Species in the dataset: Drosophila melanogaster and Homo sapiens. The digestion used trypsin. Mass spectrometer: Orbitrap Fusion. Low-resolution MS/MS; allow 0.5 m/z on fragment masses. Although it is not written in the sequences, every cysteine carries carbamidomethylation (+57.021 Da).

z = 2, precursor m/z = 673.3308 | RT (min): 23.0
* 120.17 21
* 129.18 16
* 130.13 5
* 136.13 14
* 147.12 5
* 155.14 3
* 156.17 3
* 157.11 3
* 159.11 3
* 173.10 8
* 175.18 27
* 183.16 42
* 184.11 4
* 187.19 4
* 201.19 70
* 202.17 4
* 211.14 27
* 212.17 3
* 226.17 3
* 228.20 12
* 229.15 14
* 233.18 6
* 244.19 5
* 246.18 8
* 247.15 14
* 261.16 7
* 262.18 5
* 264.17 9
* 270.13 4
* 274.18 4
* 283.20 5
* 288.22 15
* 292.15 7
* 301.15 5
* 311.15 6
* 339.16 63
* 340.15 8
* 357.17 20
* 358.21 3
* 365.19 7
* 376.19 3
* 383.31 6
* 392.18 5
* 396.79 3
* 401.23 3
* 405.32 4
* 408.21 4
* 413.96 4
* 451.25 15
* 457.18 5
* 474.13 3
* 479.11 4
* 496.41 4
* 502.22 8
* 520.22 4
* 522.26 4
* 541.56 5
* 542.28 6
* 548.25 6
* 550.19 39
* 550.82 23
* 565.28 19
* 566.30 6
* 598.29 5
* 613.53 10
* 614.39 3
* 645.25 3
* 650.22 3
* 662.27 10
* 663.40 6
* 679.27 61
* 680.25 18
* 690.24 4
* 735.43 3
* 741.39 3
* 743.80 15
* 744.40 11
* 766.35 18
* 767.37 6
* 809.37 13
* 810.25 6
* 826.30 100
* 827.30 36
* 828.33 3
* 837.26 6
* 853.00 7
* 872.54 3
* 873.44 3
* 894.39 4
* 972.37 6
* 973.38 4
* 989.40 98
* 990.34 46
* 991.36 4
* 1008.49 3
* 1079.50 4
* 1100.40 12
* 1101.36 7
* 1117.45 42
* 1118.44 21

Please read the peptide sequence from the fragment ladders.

Given a precursor m/z of 673.3308 and a charge of 2+, the neutral mass equals 1344.647 Da.

y-ion series, C-terminus onward, starting at 19.018 (water plus a proton):
y1 175.18: +156.16 = R
y2 288.22: +113.04 = L/I
y3 451.25: +163.03 = Y
y4 565.28: +114.03 = N
y5 679.27: +113.99 = N
y6 826.30: +147.03 = F
y7 989.40: +163.10 = Y
y8 1117.45: +128.05 = K/Q
Delta mass, final y ion to intact peptide (MH+): 228.20 = perhaps D + L/I, or E + V, or M + P, or N + N (order unknown)

From the N-terminus, the b series, with one proton (1.007) as its origin:
b2 229.15: +228.14 = perhaps D + L/I, or E + V, or M + P, or N + N (order unknown)
b3 357.17: +128.02 = K/Q
b4 520.22: +163.05 = Y

From these steps alone: (228.14 Da)(K/Q)YFNNYLR. Read L as L or I.

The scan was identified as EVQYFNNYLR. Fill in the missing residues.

The gap of 228.14 is EV, calculated 228.111.
Its calculated mass is 1344.646 Da, and the precursor gives 1344.647.

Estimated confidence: near certain, 99%
Fragment annotation:
- imm F, 120.17
- imm Y, 136.13
- y(1), 175.18
- a(2), 201.19
- b(2)-H2O, 211.14
- b(2), 229.15
- y(2)-H2O, 270.13
- y(2), 288.22
- b(3)-H2O, 339.16
- b(3), 357.17
- b(3) isotope, 358.21
- y(3), 451.25
- b(4)-H2O, 502.22
- b(4), 520.22
- y(4)-NH3, 548.25
- y(4), 565.28
- y(4) isotope, 566.30
- b(5)-NH3, 650.22
- y(5)-NH3, 662.27
- y(5)-NH3 isotope, 663.40
- y(5), 679.27
- y(5) isotope, 680.25
- y(6)-NH3, 809.37
- y(6)-NH3 isotope, 810.25
- y(6), 826.30
- y(6) isotope, 827.30
- y(7), 989.40
- y(7) isotope, 990.34
- y(8)-NH3, 1100.40
- y(8)-NH3 isotope, 1101.36
- y(8), 1117.45
- y(8) isotope, 1118.44